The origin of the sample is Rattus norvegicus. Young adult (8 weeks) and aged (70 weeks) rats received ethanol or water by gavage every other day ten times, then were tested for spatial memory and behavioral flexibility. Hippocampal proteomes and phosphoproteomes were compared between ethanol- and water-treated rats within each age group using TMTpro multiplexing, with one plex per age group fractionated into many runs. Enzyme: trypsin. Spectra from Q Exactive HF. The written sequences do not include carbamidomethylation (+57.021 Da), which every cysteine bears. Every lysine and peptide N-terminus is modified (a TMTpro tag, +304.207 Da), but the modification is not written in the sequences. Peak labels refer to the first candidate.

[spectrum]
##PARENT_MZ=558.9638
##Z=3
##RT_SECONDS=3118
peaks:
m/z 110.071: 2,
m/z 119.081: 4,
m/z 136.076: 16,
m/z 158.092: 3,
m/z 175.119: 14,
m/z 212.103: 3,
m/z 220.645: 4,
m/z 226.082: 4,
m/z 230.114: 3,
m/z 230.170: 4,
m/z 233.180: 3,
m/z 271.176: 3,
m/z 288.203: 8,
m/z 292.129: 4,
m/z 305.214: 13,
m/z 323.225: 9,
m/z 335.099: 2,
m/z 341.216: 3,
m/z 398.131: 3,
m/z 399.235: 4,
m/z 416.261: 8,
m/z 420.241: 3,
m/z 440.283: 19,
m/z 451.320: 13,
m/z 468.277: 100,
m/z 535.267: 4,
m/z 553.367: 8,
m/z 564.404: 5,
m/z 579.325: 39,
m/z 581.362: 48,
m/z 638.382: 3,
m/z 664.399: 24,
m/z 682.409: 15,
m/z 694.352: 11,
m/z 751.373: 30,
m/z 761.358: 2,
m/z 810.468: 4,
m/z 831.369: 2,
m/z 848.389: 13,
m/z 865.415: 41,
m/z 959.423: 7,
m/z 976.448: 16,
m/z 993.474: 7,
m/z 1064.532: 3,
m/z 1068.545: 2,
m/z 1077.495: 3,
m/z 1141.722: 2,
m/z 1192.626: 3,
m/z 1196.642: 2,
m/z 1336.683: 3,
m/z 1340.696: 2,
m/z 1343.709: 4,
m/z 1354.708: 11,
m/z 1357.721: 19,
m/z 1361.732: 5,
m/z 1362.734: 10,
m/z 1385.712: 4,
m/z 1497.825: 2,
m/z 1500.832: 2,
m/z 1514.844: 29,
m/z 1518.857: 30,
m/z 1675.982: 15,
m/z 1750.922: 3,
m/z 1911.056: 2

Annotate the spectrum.
y1: 175.119
y2: 288.203
y3: 416.261
y4: 579.325
y5: 694.352
y6: 751.373
y7: 865.415
y8: 993.474
b1: 468.277
b2: 581.362
b3: 682.409
b4: 810.468
y1-NH3: 158.092
y2-NH3: 271.176
y3-NH3: 399.235
y7-NH3: 848.389
y8-NH3: 976.448
y9-NH3: 1077.495
b3-H2O: 664.399
a1: 440.283
a2: 553.367
int TQ-H2O: 212.103
int TQ: 230.114
int YQ: 292.129
immonium Y: 136.076
tag ion: 305.214

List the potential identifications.
YITQNGDYQLR (99%)